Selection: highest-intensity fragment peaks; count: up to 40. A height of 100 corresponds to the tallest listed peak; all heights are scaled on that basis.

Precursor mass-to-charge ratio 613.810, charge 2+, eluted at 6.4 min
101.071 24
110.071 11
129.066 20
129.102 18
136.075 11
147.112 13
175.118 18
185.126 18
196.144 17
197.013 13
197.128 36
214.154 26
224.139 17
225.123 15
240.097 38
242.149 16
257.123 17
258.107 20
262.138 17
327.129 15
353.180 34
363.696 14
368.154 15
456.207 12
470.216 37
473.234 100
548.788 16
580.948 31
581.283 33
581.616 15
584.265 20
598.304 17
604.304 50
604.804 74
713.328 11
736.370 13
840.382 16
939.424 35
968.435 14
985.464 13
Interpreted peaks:
473.234  y4
604.804  p-H2O++
353.180  b3-NH3
214.154  a2
101.071  a1
584.265  y5-NH3
129.102  y1-H2O
257.123  int QQ
262.138  y2
224.139  b2-H2O
840.382  y7-NH3
242.149  b2
225.123  b2-NH3
327.129  int PND
968.435  y8-NH3
736.370  b6-H2O
985.464  y8
147.112  y1
456.207  y4-NH3
Best candidate: QLQQQQPNDK - 0.90
Modifications: none; Formula: C50H83N17O19; Theoretical neutral mass: 1225.6051 Da; Protein: Insulin gene enhancer protein ISL-1 (ISL1, P61371); Location: 245-254; Stretches of unproven order: Q1-L2, P7-N8

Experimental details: The biological material was derived from Homo sapiens. The peptides result from digestion with trypsin. Which fragmentation method? HCD.